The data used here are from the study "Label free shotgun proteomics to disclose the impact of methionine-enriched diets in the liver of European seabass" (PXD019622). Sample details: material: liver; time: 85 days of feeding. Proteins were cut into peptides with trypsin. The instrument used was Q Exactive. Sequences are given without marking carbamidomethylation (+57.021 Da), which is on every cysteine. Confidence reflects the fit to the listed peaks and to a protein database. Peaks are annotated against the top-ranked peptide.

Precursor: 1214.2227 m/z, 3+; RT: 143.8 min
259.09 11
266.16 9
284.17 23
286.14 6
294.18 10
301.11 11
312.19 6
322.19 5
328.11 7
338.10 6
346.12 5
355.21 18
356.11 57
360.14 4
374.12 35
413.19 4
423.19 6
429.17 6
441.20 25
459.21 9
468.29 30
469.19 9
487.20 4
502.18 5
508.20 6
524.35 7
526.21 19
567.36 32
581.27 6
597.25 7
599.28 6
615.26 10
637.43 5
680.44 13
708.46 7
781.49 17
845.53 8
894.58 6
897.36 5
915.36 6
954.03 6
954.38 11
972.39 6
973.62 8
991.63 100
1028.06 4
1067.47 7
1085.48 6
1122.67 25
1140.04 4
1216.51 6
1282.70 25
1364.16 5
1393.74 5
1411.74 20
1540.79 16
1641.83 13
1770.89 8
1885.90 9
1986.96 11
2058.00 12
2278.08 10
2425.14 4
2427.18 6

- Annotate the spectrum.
  284.17 is y2 +HK; 355.21 is y3 +A; 468.29 is y4 +L; 567.36 is y5 +V; 680.44 is y6 +I; 781.49 is y7 +T; 894.58 is y8 +L; 991.63 is y9 +P; 1122.67 is y10 +M; 1282.70 is y11 +C; 1411.74 is y12 +E; 1540.79 is y13 +E; 1641.83 is y14 +T; 1770.89 is y15 +E; 1885.90 is y16 +D; 1986.96 is y17 +T; 2058.00 is y18 +A; 2278.08 is y20 +GY; 2425.14 is y21 +F; 259.09 is b2 +EE; 374.12 is b3 +D; 487.20 is b4 +I; 615.26 is b6 +GA; 915.36 is b9 +GDQ; 972.39 is b10 +G; 1085.48 is b11 +L; 1216.51 is b12 +M; 266.16 is y2-H2O; 973.62 is y9-H2O; 1393.74 is y12-H2O; 356.11 is b3-H2O; 469.19 is b4-H2O; 526.21 is b5-H2O; 597.25 is b6-H2O; 897.36 is b9-H2O; 954.38 is b10-H2O; 1067.47 is b11-H2O; 346.12 is a3; 459.21 is a4; 286.14 is int DIG; 294.18 is int PLT-H2O; 301.11 is int GDQ; 312.19 is int PLT; 322.19 is int LAH; 360.14 is int ETE; 524.35 is int PLTIV; 637.43 is int PLTIVL

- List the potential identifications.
  EEDIGAGDQGLMFGYATDETEECMPLTIVLAHK (confidence 0.99)

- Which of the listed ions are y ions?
  y2, y3, y4, y5, y6, y7, y8, y9, y10, y11, y12, y13, y14, y15, y16, y17, y18, y20 and y21.

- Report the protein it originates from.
  S-adenosylmethionine synthase (mat1a, A0A8C4D966), residues 120 to 152.

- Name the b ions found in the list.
  b2, b3, b4, b6, b9, b10, b11 and b12.